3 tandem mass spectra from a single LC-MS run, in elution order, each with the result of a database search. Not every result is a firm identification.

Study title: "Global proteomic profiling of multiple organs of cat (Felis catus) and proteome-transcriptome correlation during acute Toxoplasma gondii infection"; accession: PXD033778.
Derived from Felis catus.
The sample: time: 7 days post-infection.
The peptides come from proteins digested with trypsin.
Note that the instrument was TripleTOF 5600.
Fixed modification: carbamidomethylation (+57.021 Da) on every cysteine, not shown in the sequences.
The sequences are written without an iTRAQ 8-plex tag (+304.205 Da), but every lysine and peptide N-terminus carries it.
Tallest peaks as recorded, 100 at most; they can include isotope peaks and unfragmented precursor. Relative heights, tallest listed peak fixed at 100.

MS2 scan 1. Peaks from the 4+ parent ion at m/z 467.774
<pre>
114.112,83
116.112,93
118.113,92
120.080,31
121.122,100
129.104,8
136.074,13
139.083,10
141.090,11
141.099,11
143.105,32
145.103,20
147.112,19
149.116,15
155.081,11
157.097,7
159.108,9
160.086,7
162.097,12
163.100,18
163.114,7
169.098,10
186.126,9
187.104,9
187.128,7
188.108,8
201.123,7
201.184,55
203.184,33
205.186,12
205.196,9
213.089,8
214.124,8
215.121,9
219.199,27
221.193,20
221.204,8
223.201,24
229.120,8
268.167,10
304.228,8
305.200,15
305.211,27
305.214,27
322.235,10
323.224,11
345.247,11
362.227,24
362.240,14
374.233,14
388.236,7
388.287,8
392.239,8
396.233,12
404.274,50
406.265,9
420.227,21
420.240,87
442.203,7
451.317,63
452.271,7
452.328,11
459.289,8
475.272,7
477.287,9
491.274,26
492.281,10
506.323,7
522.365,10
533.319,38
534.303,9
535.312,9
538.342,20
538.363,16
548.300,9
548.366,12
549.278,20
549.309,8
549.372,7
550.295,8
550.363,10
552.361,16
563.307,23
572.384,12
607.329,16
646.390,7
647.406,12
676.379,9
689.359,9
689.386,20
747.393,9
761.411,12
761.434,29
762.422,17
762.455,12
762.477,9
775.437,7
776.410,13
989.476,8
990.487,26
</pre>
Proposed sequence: SGNIVAGIANESK
Conf.: 0.50
Other candidates: something unlisted (confidence 0.50)
Observed mass: 1867.067 Da
Assigned peaks: 114.11 [reporter ion]; 116.11 [reporter ion]; 118.11 [reporter ion]; 121.12 [reporter ion]; 305.21 [tag ion]; 392.24 [b1+]; 451.32 [y1+]; 535.31 [a3+]; 538.34 [y2+]; 563.31 [b3+]

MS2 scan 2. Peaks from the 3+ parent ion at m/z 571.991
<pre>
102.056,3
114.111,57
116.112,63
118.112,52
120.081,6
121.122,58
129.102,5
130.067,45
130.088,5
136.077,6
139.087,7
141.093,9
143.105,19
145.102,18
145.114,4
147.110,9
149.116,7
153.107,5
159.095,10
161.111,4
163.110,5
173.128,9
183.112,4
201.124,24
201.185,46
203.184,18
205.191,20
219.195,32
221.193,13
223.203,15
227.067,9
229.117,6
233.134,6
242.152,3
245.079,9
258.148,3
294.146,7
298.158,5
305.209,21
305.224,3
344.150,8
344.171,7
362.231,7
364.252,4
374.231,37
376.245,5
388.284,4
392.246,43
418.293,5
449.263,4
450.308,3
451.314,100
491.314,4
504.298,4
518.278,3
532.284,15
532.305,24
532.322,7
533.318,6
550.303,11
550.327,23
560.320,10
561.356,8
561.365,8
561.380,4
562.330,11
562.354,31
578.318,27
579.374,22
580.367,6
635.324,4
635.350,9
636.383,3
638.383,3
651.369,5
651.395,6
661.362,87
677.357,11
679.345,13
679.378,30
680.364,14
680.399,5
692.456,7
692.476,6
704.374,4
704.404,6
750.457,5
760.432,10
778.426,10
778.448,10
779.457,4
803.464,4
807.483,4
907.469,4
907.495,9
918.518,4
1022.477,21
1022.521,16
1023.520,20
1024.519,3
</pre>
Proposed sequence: SWTVEDLQK
Conf.: 0.99
Other candidates: n/a
Monoisotopic mass: 1712.9559 Da
Cleavages seen: 8 of 8
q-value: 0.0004
Observed mass: 1712.951 Da
Order not fixed by the main ion series: none
Assigned peaks: 102.06 [Imm-E]; 114.11 [reporter ion]; 116.11 [reporter ion]; 118.11 [reporter ion]; 121.12 [reporter ion]; 364.25 [a1+]; 392.25 [b1+]; 451.31 [y1+]; 550.33 [a2+]; 560.32 [b2-H2O+]; 561.37 [y2-H2O+]; 562.35 [y2-NH3+]; 578.32 [b2+]; 579.37 [y2+]; 651.37 [a3+]; 661.36 [b3-H2O+]; 679.38 [b3+]; 692.46 [y3+]; 760.43 [b4-H2O+]; 778.45 [b4+]; 779.46 [b4+ isotope]; 807.48 [y4+]; 907.50 [b5+]; 918.52 [y5-H2O+]; 1022.52 [b6+]

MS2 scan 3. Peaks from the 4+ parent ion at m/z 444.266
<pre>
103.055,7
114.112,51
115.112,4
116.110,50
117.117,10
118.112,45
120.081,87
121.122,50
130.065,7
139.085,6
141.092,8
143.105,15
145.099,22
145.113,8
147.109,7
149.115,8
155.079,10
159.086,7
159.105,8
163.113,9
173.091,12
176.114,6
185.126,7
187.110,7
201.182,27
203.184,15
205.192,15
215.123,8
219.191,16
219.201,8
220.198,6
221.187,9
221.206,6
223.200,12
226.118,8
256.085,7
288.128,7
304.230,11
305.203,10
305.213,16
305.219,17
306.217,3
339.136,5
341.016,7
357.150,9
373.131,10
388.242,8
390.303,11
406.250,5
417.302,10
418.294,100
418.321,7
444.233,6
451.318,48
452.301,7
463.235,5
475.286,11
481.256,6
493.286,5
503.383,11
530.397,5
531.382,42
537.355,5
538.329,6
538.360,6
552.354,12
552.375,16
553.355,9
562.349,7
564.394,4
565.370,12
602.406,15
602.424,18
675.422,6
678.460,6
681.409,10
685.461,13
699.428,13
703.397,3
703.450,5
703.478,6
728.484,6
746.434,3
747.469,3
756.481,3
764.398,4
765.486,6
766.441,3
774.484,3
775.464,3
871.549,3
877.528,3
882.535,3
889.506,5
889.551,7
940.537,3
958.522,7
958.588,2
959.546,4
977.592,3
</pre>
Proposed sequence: LLATADSVFTK
Conf.: 0.99
Other candidates: n/a
Monoisotopic mass: 1773.0498 Da
Cleavages seen: 7 of 10
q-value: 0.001
Observed mass: 1773.035 Da
Order not fixed by the main ion series: A5-V8
Assigned peaks: 114.11 [reporter ion]; 115.11 [reporter ion]; 116.11 [reporter ion]; 117.12 [reporter ion]; 118.11 [reporter ion]; 121.12 [reporter ion]; 305.21 [tag ion]; 306.22 [tag ion isotope]; 390.30 [a1+]; 418.29 [b1+]; 451.32 [y1+]; 503.38 [a2+]; 531.38 [b2+]; 552.38 [y2+]; 602.42 [b3+]; 685.46 [b4-H2O+]; 699.43 [y3+]; 703.48 [b4+]; 756.48 [b5-H2O+]